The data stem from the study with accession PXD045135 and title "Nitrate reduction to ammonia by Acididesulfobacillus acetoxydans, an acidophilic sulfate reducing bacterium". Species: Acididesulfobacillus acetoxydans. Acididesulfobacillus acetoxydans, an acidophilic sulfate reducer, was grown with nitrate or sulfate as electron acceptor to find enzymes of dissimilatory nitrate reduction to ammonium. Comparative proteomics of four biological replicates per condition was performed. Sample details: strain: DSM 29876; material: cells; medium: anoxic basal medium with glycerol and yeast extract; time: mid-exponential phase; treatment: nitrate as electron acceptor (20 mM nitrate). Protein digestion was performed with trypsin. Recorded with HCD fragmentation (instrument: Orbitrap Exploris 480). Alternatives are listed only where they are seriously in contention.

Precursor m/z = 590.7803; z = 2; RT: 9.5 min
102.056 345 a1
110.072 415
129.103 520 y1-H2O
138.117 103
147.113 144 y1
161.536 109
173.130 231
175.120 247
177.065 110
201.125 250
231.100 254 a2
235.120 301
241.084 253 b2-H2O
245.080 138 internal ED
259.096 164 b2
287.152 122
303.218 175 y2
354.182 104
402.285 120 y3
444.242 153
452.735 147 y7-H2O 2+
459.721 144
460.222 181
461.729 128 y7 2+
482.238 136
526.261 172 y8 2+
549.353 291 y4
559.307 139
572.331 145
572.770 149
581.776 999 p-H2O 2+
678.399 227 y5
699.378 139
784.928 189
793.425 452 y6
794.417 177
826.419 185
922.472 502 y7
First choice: EEEDEFVRK (prob. 99%)
Mods: none
Calculated mass: 1179.5408 Da
Explained intensity: 57%
Bond coverage: 8 of 8
Taxon: Acididesulfobacillus acetoxydans
Order taken from the database: none